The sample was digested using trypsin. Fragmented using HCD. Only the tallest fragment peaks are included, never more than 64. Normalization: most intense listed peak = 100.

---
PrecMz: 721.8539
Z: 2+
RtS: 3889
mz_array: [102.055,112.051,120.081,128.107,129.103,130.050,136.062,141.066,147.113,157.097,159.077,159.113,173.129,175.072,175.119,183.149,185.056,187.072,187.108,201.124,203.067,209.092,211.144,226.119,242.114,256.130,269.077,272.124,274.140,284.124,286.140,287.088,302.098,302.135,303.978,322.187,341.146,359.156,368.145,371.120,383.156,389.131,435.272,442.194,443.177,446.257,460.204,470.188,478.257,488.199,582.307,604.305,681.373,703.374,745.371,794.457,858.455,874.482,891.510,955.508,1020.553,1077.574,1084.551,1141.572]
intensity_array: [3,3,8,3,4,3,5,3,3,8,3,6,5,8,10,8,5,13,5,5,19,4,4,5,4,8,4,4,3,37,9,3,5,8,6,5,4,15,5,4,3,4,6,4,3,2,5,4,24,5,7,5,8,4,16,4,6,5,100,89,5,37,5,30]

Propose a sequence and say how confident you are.
DSVGEPLYM(ox)LFR
Confidence in the match: 99%

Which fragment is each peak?
102.055 is Imm-E, 120.081 is Imm-F, 129.103 is internal-VG-CO, 157.097 is internal-VG, 159.077 is internal-GE-CO, 159.113 is internal-SV-CO, 175.072 is a2+, 175.119 is y1+, 183.149 is internal-PL-CO, 185.056 is b2-H2O+, 187.072 is internal-GE, 187.108 is internal-SV, 203.067 is b2+, 211.144 is internal-PL, 274.140 is a3+, 284.124 is b3-H2O+, 286.140 is internal-VGE, 302.135 is b3+, 322.187 is y2+, 341.146 is b4-H2O+, 359.156 is b4+, 435.272 is y3+, 446.257 is y7-CH4SO++, 460.204 is a5+, 470.188 is b5-H2O+, 478.257 is y7++, 488.199 is b5+, 582.307 is y4+, 681.373 is y5-CH4SO+, 745.371 is y5+, 794.457 is y6-CH4SO+, 858.455 is y6+, 891.510 is y7-CH4SO+, 955.508 is y7+, 1020.553 is y8-CH4SO+, 1077.574 is y9-CH4SO+, 1084.551 is y8+, 1141.572 is y9+